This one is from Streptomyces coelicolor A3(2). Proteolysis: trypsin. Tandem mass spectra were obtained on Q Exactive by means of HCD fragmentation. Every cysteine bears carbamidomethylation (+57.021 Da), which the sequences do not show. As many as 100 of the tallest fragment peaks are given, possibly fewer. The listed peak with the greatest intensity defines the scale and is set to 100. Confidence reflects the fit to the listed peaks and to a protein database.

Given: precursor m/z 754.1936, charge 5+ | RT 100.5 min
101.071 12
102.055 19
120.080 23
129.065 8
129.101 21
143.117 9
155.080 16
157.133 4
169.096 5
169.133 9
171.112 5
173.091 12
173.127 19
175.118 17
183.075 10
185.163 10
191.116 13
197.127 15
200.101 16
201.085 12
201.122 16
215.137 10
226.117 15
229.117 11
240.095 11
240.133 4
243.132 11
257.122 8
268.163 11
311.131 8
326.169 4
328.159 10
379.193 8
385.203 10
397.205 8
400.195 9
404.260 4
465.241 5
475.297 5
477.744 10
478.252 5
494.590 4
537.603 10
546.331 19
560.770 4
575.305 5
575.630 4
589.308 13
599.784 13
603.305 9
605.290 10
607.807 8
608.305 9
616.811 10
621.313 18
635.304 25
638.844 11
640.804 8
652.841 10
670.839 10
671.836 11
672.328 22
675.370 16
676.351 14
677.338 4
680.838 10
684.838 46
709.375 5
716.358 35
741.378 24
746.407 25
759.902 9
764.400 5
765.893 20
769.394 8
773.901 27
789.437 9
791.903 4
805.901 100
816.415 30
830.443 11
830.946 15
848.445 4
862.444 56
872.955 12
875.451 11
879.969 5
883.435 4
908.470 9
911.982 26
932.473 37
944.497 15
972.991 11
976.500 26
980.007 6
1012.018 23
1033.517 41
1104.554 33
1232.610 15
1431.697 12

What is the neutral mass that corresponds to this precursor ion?
3765.932 Da, the result of (m/z minus 1.00728) times 5.

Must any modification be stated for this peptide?
Yes. On the peptide: oxidation on M11.

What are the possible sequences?
* IGNRRGDNAPM(ox)AVIELVEALTVAQQATGEAEAATKR 99%

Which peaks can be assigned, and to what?
175.118: y1+, 404.260: y3+, 475.297: y4+, 546.331: y5+, 675.370: y6+, 746.407: y7+, 875.451: y8+, 932.473: y9+, 1033.517: y10+, 1104.554: y11+, 1232.610: y12+, 616.811: y12++, 680.838: y13++, 1431.697: y14+, 716.358: y14++, 765.893: y15++, 816.415: y16++, 872.955: y17++, 908.470: y18++, 972.991: y19++, 171.112: b2+, 769.394: b7+, 385.203: b7++, 883.435: b8+, 477.744: b9++, 599.784: b11++, 400.195: b11+++, 635.304: b12++, 684.838: b13++, 741.378: b14++, 494.590: b14+++, 805.901: b15++, 537.603: b15+++, 862.444: b16++, 575.305: b16+++, 911.982: b17++, 976.500: b18++, 1012.018: b19++, 607.807: y12-H2O++, 608.305: y12-NH3++, 671.836: y13-H2O++, 672.328: y13-NH3++, 143.117: a2+, 155.080: int. AT-H2O, 169.096: int. AP, 173.091: int. AT, 173.127: int. TV-CO, 183.075: int. EA-H2O, 197.127: int. LT-H2O, 200.101: int. AQ, 201.085: int. EA, 201.122: int. TV, 215.137: int. LT, 229.117: int. VE, 243.132: int. IE, 257.122: int. QQ, 328.159: int. AQQ, 101.071: imm(Q), 102.055: imm(E)

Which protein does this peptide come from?
Large ribosomal subunit protein bL17 (rplQ, O86775), residues 100 to 135.

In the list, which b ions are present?
b2, b7, b8, b9, b11, b12, b13, b14, b15, b16, b17, b18 and b19.

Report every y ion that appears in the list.
y1, y3, y4, y5, y6, y7, y8, y9, y10, y11, y12, y13, y14, y15, y16, y17, y18 and y19.

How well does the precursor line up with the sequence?
The m/z calculates to 754.1959, so the error is -3.1 ppm.